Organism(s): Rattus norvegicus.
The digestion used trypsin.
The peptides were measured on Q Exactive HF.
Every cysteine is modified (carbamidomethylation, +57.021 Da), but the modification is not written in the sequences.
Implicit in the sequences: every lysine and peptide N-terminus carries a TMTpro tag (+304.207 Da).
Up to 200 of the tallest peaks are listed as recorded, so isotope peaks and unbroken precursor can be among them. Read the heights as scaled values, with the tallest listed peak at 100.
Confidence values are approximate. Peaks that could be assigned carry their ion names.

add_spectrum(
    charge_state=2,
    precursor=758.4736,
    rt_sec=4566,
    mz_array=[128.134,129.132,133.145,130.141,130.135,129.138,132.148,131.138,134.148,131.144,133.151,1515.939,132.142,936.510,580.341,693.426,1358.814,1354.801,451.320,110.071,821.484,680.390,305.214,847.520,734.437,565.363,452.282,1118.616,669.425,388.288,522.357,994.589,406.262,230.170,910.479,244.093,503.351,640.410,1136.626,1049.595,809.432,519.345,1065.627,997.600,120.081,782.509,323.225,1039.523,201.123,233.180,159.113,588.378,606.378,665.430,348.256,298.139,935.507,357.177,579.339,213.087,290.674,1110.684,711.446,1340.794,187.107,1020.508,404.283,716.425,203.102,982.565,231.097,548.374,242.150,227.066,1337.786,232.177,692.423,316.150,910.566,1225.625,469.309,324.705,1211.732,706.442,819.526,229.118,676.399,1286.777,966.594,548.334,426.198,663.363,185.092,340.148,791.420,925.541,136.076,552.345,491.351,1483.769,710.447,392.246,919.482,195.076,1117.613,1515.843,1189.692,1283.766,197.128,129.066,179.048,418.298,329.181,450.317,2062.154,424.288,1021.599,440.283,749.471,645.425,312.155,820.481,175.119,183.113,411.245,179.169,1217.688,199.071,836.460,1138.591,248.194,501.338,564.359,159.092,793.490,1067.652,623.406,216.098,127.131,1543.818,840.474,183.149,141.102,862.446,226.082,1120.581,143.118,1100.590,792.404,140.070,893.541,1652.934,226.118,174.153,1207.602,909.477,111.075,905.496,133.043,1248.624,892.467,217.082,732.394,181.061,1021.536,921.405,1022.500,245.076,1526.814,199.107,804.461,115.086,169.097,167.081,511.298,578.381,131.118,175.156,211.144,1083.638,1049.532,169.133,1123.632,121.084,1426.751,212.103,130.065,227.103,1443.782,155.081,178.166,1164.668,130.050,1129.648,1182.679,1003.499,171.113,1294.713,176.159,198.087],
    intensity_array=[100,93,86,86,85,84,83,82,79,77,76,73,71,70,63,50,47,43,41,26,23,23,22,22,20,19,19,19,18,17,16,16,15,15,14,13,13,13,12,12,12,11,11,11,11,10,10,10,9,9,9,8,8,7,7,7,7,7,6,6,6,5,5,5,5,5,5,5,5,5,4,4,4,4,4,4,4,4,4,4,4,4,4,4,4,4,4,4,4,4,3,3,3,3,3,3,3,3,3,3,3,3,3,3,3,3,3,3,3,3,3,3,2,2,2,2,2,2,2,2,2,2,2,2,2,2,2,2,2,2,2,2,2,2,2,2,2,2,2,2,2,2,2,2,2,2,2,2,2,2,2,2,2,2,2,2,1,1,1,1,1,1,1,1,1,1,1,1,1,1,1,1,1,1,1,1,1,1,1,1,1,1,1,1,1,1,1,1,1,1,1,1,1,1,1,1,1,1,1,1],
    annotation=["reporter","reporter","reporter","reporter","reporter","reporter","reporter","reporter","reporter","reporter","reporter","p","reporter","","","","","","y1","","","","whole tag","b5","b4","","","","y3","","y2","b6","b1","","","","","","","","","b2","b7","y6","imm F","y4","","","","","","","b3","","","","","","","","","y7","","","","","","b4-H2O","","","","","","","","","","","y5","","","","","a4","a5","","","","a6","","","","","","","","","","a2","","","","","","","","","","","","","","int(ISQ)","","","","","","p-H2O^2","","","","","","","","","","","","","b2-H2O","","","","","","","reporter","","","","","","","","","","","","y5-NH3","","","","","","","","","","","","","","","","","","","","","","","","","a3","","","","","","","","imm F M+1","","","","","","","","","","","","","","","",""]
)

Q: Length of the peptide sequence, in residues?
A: Length: 8 residues.

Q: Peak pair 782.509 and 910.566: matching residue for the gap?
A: The spacing of 128.057 matches glutamine (Q), whose residue mass is 128.059.

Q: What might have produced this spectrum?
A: TISQLFAK - firm
Likely co-fragmented peptide: FQIQDISVETEDNK (3+), giving y2 565.363, b2 580.341, y3 680.390, b3 693.426, y4 809.432, b4 821.484, y5 910.479, b5 936.510, y6 1039.523, b6 1049.595, b7 1136.626, y7 1138.591, y8 1225.625